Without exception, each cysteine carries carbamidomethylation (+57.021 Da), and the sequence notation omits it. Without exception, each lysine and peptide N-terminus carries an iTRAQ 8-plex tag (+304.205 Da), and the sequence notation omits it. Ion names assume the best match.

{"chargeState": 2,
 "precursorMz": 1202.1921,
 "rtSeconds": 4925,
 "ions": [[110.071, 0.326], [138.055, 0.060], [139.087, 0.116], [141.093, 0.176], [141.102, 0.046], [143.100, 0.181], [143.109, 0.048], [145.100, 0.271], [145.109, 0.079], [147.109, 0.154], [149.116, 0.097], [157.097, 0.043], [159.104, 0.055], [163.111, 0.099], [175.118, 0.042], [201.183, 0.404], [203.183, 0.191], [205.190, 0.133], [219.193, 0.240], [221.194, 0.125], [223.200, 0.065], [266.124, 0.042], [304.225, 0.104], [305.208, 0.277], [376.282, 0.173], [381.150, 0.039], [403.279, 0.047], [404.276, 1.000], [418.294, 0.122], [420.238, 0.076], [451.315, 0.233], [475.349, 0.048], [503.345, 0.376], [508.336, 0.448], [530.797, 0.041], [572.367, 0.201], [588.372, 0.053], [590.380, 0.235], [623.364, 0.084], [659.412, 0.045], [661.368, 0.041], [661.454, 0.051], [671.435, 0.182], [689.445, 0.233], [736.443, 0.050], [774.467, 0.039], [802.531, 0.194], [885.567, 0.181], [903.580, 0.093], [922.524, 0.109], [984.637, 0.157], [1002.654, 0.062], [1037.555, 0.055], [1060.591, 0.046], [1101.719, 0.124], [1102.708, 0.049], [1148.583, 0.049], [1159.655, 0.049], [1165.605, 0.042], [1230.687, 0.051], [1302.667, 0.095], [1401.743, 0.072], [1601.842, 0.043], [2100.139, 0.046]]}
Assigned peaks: 451.315 y1+ | 508.336 y2+ | 623.364 y3+ | 736.443 y4+ | 922.524 y5+ | 1037.555 y6+ | 1165.605 y7+ | 1302.667 y8+ | 1401.743 y9+ | 1601.842 y11+ | 404.276 b1+ | 503.345 b2+ | 590.380 b3+ | 689.445 b4+ | 802.531 b5+ | 903.580 b6+ | 1002.654 b7+ | 1101.719 b8+ | 1148.583 y7-NH3+ | 572.367 b3-H2O+ | 671.435 b4-H2O+ | 885.567 b6-H2O+ | 984.637 b7-H2O+ | 376.282 a1+ | 475.349 a2+ | 661.454 a4+ | 266.124 int HQ | 381.150 int HQD | 110.071 imm. H | 305.208 intact tag
Ranked matches:
1. VVSVLTVVHQDWLN(+0.98)GK (prob. 99%)
Modified residues: deamidation on N14
Elemental formula: C96[13C]14H179N27[15N]2O30
Theoretical neutral mass: 2402.3783 Da
Matched intensity: 61%
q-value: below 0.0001
Source protein: Immunoglobulin heavy constant gamma 2 (IGHG2, P01859)

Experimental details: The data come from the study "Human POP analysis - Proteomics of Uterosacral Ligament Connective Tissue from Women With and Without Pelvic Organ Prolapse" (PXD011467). Derived from Homo sapiens. Sample conditions: material: uterosacral ligament connective tissue. Proteolysis: trypsin. The mass spectrometer was Q Exactive.